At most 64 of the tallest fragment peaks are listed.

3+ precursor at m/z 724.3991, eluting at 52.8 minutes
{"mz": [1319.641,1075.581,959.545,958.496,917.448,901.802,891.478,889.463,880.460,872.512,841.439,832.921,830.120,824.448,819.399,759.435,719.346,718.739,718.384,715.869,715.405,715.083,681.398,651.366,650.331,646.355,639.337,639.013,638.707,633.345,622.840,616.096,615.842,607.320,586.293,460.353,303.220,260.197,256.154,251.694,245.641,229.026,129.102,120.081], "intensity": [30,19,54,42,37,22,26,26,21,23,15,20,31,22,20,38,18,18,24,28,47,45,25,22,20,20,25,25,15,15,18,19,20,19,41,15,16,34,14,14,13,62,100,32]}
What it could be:
  KKHLEINPDHSIIETLRQ, 90%
Modifications: none | Precursor error: -4.8 ppm | Observed mass: 2170.175 Da | Stretches of unproven order: E5-D9, E14-Q18
Annotated peaks: [(129.10, "b2^2"), (646.36, "y5"), (650.33, "b11^2"), (718.38, "precursor-H2O^3"), (718.74, "precursor-NH3^3"), (759.44, "y6"), (832.92, "y14^2"), (872.51, "y7"), (880.46, "y15-H2O^2"), (889.46, "y15^2"), (959.55, "y8"), (1075.58, "b9")]

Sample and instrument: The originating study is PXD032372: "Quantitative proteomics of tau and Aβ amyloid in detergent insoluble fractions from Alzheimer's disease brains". In terms of species, the sample is from Homo sapiens. Sample conditions: material: frontal cortex; clinical group: Alzheimer's disease. Cleavage enzyme: Lys-N. Measured on Orbitrap Eclipse (HCD).